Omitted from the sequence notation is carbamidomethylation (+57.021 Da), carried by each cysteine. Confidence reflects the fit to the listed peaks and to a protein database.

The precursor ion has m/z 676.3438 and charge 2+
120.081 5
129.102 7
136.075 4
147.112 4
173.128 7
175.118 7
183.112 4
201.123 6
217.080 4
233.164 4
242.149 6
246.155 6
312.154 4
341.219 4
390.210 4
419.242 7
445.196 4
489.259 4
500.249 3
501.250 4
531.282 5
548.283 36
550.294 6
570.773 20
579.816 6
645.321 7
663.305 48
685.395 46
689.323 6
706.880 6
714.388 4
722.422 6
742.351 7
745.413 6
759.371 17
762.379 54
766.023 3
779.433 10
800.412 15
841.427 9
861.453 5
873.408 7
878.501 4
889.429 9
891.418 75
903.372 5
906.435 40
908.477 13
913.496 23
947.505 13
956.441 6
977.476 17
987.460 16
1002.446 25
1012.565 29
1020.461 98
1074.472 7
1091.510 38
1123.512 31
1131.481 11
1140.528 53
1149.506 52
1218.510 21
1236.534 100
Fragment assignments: 175.118 (y1), 246.155 (y2), 531.282 (y5), 645.321 (y6), 759.371 (y7), 906.435 (y8), 977.476 (y9), 1091.510 (y10), 742.351 (y7-NH3), 1074.472 (y10-NH3), 233.164 (a2), 120.081 (imm. F)
Peptide candidates:
#1 LFNAFNNAVDAR 90%
Bonds covered: 8 of 11; Source protein: TAP42-like protein (PPAR00522_LOCUS958, A0A7S0UMY0); Protein positions: 42-53; Order not fixed by the main ion series: L1-F2, A8-D10

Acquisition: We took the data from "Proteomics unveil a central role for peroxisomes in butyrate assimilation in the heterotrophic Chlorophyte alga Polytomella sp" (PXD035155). organism=Polytomella sp. SAG 198.80. The sample: strain: SAG 198.80; material: cells; medium: HBP medium with butyrate (1 gC/L); time: exponential growth phase. Digestion was done with trypsin. Spectrometer: Q Exactive HF.